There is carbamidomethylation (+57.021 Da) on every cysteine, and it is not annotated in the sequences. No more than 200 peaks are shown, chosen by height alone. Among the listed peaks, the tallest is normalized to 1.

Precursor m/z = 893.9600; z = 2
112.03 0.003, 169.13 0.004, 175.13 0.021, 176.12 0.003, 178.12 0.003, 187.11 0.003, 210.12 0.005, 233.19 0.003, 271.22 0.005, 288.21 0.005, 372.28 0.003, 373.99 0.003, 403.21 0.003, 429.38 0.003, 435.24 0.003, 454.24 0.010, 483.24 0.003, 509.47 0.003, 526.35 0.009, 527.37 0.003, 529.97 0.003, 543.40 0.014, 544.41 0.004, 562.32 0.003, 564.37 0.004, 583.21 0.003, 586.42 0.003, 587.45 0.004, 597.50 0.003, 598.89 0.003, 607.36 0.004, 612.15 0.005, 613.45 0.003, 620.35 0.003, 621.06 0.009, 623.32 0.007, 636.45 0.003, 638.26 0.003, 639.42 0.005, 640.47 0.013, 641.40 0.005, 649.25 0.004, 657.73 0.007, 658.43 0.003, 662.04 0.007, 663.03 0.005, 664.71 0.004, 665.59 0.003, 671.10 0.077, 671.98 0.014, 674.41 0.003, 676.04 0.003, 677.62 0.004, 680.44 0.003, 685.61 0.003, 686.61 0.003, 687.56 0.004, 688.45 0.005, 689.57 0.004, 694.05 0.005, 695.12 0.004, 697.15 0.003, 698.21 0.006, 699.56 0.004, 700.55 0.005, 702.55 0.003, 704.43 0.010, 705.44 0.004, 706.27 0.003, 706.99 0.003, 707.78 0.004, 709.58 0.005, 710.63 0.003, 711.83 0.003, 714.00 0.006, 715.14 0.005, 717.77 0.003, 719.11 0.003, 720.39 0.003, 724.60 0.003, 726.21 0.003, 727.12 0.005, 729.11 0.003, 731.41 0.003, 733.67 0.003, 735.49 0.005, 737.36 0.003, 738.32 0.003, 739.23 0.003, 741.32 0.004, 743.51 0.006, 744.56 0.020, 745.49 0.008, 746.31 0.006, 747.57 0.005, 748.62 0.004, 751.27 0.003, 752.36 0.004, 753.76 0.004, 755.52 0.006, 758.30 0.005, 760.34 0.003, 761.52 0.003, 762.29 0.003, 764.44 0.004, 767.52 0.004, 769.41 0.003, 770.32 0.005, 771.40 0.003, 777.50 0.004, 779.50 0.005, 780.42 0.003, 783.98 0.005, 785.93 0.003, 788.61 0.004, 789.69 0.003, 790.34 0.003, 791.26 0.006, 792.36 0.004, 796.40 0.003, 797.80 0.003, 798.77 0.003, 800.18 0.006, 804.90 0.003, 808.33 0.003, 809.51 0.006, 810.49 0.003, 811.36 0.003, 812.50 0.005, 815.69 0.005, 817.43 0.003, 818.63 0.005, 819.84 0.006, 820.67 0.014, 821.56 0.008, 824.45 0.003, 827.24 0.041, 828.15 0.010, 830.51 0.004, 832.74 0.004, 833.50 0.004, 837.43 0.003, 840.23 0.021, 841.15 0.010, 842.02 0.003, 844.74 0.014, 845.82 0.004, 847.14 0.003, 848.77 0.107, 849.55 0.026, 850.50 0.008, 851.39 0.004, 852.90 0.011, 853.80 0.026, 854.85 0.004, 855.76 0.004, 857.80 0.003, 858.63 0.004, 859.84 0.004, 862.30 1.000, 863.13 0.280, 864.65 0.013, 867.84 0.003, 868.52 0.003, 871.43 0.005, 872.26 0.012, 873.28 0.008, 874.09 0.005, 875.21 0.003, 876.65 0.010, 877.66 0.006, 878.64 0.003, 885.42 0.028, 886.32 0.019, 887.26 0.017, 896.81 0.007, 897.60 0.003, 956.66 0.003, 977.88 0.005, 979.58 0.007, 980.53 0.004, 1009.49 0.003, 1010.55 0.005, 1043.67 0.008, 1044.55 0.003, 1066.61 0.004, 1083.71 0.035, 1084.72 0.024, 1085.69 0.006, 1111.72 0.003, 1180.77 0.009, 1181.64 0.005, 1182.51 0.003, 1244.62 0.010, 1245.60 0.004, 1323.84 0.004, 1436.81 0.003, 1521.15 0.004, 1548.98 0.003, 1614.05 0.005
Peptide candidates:
1) M(ox)LGETRPLESNPGTLR (prob. 90%)
Mods: oxidation on M1
Elemental formula: C74H127N23O26S
Theoretical neutral mass: 1785.9043 Da
Explained intensity: 6%
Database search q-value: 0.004
Source protein: Nucleoside diphosphate kinase (TGME49_295350, A0A125YXT9)
Protein positions: 92-107
Taxon: Toxoplasma gondii
Order not fixed by the main ion series: M1-E4, T5-R6, P7-L15
Fragment annotation: [(175.13, "y1"), (671.10, "y12^2"), (1083.71, "y10"), (1084.72, "y10 M+1")]

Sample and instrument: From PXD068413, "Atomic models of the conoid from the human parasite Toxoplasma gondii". Sampled organism(s): Toxoplasma gondii. enzyme=trypsin. The instrument in this experiment was Orbitrap Eclipse. The fragment scans are low resolution (about ±0.5 m/z).